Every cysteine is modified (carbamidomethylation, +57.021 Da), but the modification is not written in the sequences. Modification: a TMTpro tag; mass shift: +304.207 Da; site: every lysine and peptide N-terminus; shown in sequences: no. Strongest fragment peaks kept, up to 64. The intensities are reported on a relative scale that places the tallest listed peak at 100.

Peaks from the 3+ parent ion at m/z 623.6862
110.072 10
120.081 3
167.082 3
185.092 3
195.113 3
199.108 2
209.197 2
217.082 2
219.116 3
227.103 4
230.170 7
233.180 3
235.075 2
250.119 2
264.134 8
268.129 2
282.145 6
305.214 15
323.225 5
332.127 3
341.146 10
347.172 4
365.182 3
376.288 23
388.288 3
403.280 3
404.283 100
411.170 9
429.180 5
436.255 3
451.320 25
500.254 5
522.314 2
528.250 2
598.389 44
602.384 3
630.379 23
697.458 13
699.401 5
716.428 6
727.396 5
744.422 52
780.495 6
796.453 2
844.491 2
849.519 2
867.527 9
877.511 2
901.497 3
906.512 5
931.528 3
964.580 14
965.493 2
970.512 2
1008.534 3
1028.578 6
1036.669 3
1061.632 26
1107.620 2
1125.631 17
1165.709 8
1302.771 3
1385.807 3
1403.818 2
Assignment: VPENPPSM[+15.9949]VFK, probability 99%
Modifications: oxidation on M8
Elemental formula: C73[13C]14H139N15[15N]4O23S
Calculated monoisotopic mass: 1868.0363 Da
Mass error: +0.3 ppm
Explained intensity: 81%
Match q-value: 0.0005
Protein: Transgelin (TAGLN, Q01995)
Taxon: Homo sapiens
Measured neutral mass: 1868.037 Da
Order not fixed by the main ion series: P2-E3
Assignments:
- 120.081: imm(F)
- 167.082: internal PS-H2O
- 185.092: internal PS
- 195.113: internal PP
- 199.108: internal PE-CO
- 227.103: internal PE
- 235.075: internal SM[+15.9949]
- 264.134: internal PPS-H2O
- 282.145: internal PPS
- 305.214: cleaved tag
- 332.127: internal PSM[+15.9949]
- 341.146: internal PEN
- 376.288: a1
- 404.283: b1
- 429.180: internal PPSM[+15.9949]
- 451.320: y1
- 528.250: internal PPSM[+15.9949]V
- 598.389: y2
- 602.384: a3
- 630.379: b3
- 697.458: y3
- 716.428: a4
- 727.396: b4-NH3
- 744.422: b4
- 780.495: y4-CH4SO
- 844.491: y4
- 867.527: y5-CH4SO
- 931.528: y5
- 964.580: y6-CH4SO
- 1008.534: b7-NH3
- 1028.578: y6
- 1061.632: y7-CH4SO
- 1107.620: y7-H2O
- 1125.631: y7

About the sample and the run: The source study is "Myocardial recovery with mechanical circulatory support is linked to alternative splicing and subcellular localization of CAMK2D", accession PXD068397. Sample organism: Homo sapiens. Enzyme: trypsin. Mass spectrometer: Q Exactive HF-X. These are deconvoluted peaks, so an ion of higher charge, the precursor included, can appear at its 1+ m/z.